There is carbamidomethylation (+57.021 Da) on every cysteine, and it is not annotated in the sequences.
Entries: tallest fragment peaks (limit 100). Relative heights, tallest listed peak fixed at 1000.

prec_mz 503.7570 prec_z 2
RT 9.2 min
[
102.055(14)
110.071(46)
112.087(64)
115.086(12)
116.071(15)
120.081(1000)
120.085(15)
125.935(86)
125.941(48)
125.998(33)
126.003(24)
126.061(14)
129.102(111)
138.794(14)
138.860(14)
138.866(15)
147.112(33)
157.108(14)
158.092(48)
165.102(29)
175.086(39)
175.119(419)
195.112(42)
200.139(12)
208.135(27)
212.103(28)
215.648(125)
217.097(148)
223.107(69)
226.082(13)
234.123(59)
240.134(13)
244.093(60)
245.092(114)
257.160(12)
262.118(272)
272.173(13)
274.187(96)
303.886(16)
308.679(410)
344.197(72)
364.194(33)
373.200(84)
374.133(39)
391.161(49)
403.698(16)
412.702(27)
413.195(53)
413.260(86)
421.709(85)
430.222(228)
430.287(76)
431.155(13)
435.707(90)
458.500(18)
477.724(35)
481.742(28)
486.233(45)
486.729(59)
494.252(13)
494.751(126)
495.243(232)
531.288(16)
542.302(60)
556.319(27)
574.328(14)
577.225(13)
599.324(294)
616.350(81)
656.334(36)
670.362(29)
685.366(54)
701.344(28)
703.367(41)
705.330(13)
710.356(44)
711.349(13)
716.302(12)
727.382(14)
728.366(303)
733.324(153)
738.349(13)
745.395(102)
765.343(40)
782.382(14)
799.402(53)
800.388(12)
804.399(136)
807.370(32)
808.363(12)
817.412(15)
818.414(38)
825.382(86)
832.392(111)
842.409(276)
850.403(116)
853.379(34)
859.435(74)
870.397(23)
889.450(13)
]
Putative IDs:
  FNEGERVR: near certain
Precursor mass error: +0.3 ppm
Share of listed intensity explained: 70%
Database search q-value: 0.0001
Source protein: Myosin-9 (MYH9, P35579)
Order taken from the database: G4-E5
Explained peaks:
175.119: y1
274.187: y2
430.287: y3
616.350: y5
308.679: y5(2+)
745.395: y6
373.200: y6(2+)
859.435: y7
430.222: y7(2+)
262.118: b2
391.161: b3
577.225: b5
733.324: b6
832.392: b7
157.108: y1-H2O
158.092: y1-NH3
257.160: y2-NH3
413.260: y3-NH3
542.302: y4-NH3
599.324: y5-NH3
727.382: y6-H2O
728.366: y6-NH3
364.194: y6-H2O(2+)
842.409: y7-NH3
421.709: y7-NH3(2+)
245.092: b2-NH3
374.133: b3-NH3
431.155: b4-NH3
716.302: b6-NH3
234.123: a2
705.330: a6
804.399: a7
494.751: p-H2O(2+)
495.243: p-NH3(2+)
226.082: int(NE-H2O)
244.093: int(NE)
102.055: immonium E
112.087: immonium R-NH3
120.081: immonium F

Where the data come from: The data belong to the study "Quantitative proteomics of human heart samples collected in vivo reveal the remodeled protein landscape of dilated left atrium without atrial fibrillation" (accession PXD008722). Derived from Homo sapiens. Experimental condition: material: right atrium biopsy; clinical group: mitral valve regurgitation; fraction: 9. The digest was prepared with trypsin. The fragmentation method was HCD, and the measurements were made on Q Exactive.